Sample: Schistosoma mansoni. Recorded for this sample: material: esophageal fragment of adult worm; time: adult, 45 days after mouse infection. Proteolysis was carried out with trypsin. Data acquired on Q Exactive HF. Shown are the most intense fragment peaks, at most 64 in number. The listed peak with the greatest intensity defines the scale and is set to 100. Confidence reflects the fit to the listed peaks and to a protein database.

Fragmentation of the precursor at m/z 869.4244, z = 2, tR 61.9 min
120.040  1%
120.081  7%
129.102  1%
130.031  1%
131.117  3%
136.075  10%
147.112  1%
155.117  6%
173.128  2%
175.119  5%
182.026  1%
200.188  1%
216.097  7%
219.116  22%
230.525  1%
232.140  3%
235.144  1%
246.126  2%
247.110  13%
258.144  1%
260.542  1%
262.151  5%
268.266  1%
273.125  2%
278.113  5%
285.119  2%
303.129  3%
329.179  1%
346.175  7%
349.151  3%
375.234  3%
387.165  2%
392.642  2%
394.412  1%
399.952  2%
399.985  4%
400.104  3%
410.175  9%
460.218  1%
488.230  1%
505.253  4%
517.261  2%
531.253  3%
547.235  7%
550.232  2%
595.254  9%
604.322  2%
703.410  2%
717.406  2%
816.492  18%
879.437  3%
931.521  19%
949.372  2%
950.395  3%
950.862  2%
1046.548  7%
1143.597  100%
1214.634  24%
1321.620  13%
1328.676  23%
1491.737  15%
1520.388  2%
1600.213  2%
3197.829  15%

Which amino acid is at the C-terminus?
Arginine, symbol R.

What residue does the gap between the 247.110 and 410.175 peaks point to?
The step is 163.065; tyrosine (Y) has residue mass 163.063 and matches it.

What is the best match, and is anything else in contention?
M[Oxidation]VYNAPDDLNTLLSR
Assignment confidence: confident, 99%
Lower-ranked matches: none

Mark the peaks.
175.119 y(1) | 262.151 y(2) | 375.234 y(3) | 703.410 y(6) | 816.492 y(7) | 931.521 y(8) | 1046.548 y(9) | 1143.597 y(10) | 1214.634 y(11) | 1328.676 y(12) | 1491.737 y(13) | 247.110 b(2) | 410.175 b(3) | 595.254 b(5) | 346.175 b(3)-CH4SO | 460.218 b(4)-CH4SO | 531.253 b(5)-CH4SO | 219.116 a(2) | 216.097 internal NT | 278.113 internal YN | 329.179 internal LNT | 349.151 internal YNA | 136.075 immonium Y

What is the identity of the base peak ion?
The ion y(10) gives the peak at m/z 1143.597; it corresponds to the last 10 residues (PDDLNTLLSR), charge 1+.

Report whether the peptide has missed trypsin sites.
Zero.